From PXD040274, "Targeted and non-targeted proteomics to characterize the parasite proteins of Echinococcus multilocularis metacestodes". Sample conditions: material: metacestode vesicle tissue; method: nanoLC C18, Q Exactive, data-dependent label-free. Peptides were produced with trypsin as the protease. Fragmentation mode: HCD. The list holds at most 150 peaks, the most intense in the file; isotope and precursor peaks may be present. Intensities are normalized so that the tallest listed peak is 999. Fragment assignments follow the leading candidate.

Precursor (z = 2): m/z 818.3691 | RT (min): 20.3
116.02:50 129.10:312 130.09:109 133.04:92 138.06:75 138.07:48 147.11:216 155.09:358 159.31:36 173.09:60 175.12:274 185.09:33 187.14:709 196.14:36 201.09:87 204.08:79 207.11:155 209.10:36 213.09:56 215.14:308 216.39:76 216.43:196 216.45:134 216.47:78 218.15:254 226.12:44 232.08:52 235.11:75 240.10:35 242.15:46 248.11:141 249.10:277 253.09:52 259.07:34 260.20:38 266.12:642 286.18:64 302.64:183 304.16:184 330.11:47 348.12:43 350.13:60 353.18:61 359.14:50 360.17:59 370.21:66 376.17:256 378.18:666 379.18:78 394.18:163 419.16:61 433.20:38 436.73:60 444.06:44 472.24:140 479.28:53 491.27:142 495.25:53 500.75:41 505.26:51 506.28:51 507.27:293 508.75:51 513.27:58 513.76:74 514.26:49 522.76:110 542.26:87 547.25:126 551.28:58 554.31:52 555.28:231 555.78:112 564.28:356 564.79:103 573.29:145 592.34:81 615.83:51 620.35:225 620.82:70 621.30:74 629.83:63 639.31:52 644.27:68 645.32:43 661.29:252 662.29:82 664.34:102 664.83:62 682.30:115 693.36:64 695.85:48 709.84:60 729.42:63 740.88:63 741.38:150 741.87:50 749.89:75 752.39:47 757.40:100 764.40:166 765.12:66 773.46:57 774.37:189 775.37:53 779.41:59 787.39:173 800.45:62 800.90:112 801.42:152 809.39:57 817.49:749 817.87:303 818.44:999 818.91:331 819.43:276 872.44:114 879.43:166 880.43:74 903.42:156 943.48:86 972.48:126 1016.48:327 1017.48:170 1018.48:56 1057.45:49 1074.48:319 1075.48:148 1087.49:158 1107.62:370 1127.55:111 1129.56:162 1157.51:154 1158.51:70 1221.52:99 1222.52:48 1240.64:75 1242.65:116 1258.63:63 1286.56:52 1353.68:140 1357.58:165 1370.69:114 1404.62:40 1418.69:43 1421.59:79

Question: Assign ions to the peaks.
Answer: 175.12 is y1, 187.14 is a2, 215.14 is b2, 286.18 is b3, 304.16 is y2, 433.20 is y3, 547.25 is y4, 555.28 is b6-CH4SO, 644.27 is y5-NH3, 661.29 is y5, 662.29 is y5 isotope, 774.37 is y6, 775.37 is y6 isotope, 903.42 is y7, 1057.45 is y9-NH3, 1074.48 is y9, 1075.48 is y9 isotope, 1157.51 is y10-CH4SO, 1158.51 is y10-CH4SO isotope, 1221.52 is y10, 1222.52 is y10 isotope, 1286.56 is y11-CH4SO, 1421.59 is y12

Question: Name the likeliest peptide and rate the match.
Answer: TIAEM[Oxidation]GNELNNEER
Confidence in the match: 0.99
Probably mixed in: HQQLLHDATTIC[Carbamidomethyl]AK [z=2] - 147.11 is y1, 218.15 is y2, 266.12 is b2, 378.18 is y3, 394.18 is b3, 491.27 is y4, 507.27 is b4, 620.35 is b5, 693.36 is y6, 764.40 is y7, 872.44 is b7, 879.43 is y8, 943.48 is b8, 1016.48 is y9, 1242.65 is y11, 1418.69 is b12